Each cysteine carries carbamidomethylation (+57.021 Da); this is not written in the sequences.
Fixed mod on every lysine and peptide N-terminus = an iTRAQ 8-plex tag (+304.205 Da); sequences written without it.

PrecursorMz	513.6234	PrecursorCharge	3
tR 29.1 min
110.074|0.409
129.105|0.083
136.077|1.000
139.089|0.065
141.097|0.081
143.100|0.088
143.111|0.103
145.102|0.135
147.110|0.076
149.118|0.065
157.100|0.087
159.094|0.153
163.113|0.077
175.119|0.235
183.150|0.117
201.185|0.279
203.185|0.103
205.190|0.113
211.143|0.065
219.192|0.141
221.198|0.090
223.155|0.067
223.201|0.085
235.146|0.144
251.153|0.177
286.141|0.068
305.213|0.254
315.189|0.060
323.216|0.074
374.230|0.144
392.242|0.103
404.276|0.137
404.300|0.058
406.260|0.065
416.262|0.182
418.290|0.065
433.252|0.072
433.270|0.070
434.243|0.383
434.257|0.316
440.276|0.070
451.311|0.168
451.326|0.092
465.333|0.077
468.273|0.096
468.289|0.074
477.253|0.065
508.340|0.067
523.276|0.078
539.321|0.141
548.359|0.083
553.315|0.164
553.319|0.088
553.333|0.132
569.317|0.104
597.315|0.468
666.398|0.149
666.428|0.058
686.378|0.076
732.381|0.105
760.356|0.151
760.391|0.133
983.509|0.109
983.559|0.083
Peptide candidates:
1. EYYLLHLQR (99%)
PTMs: only the fixed ones; Chemical formula: C65[13C]7H111N18[15N]O18; From protein: Immunoglobulin binding protein 1 (IGBP1, A0ABI7WS24); Residues: 192-200
Marked peaks:
110.074|0.409 imm. H
129.105|0.083 n/a
136.077|1.000 imm. Y
139.089|0.065 n/a
141.097|0.081 n/a
143.100|0.088 n/a
143.111|0.103 n/a
145.102|0.135 n/a
147.110|0.076 n/a
149.118|0.065 n/a
157.100|0.087 n/a
159.094|0.153 n/a
163.113|0.077 n/a
175.119|0.235 y1
183.150|0.117 n/a
201.185|0.279 n/a
203.185|0.103 n/a
205.190|0.113 n/a
211.143|0.065 n/a
219.192|0.141 n/a
221.198|0.090 n/a
223.155|0.067 n/a
223.201|0.085 n/a
235.146|0.144 n/a
251.153|0.177 n/a
286.141|0.068 n/a
305.213|0.254 tag ion
315.189|0.060 n/a
323.216|0.074 n/a
374.230|0.144 n/a
392.242|0.103 n/a
404.276|0.137 n/a
404.300|0.058 n/a
406.260|0.065 a1
416.262|0.182 y3
418.290|0.065 n/a
433.252|0.072 n/a
433.270|0.070 n/a
434.243|0.383 n/a
434.257|0.316 b1
440.276|0.070 n/a
451.311|0.168 n/a
451.326|0.092 n/a
465.333|0.077 n/a
468.273|0.096 n/a
468.289|0.074 n/a
477.253|0.065 n/a
508.340|0.067 n/a
523.276|0.078 n/a
539.321|0.141 n/a
548.359|0.083 n/a
553.315|0.164 y8++
553.319|0.088 y4
553.333|0.132 n/a
569.317|0.104 a2
597.315|0.468 b2
666.398|0.149 y5
666.428|0.058 n/a
686.378|0.076 n/a
732.381|0.105 a3
760.356|0.151 n/a
760.391|0.133 b3
983.509|0.109 n/a
983.559|0.083 n/a

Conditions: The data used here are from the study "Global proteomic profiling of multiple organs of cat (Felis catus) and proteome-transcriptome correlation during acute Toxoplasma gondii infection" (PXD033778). The sample was sourced from Felis catus. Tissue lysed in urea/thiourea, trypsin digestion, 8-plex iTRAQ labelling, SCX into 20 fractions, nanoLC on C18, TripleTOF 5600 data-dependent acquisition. Recorded for this sample: time: 7 days post-infection. Proteins were subjected to digestion with trypsin. Instrument used: TripleTOF 5600.